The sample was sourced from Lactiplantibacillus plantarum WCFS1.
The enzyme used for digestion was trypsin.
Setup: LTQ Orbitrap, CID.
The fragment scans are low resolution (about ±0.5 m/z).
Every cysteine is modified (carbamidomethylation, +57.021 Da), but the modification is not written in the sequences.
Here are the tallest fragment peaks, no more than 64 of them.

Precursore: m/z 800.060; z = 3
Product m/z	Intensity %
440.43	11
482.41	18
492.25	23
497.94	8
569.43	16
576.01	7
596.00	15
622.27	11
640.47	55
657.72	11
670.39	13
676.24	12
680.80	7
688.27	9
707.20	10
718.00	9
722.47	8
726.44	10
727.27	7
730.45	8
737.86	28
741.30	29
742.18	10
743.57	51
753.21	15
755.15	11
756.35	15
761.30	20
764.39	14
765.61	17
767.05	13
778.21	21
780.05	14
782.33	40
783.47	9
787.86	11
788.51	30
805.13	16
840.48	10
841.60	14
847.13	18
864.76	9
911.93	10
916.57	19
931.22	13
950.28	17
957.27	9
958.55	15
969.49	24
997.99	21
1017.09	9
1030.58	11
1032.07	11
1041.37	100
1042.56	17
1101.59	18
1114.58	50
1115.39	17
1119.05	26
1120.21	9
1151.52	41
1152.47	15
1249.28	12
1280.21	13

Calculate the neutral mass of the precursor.
It comes to 2397.158 Da, via (m/z − 1.00728) × 3.

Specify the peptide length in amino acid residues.
Its length is 24 residues.

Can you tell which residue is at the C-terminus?
Arginine, R.

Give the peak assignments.
670.39: y(6); 741.30: y(7) +A; 840.48: y(8) +V; 1151.52: y(11) +PDV; 576.01: y(11)^2+; 640.47: y(12)^2+ +K; 847.13: y(17)^2+; 1041.37: y(21)^2+; 1114.58: y(22)^2+ +M(ox); 743.57: y(22)^3+; 805.13: b(8); 730.45: b(15)^2+; 780.05: b(16)^2+ +V; 788.51: y(16)-H2O^2+; 742.18: y(7) iso1; 1152.47: y(11) iso1

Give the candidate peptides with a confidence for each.
VAM(ox)SGDEVGSVAKPDVVATSGSYR
Match probability: 0.99

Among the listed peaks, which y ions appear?
y6, y7, y8, y11, y12, y17, y21 and y22.

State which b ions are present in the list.
b8, b15 and b16.

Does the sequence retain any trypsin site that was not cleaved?
No.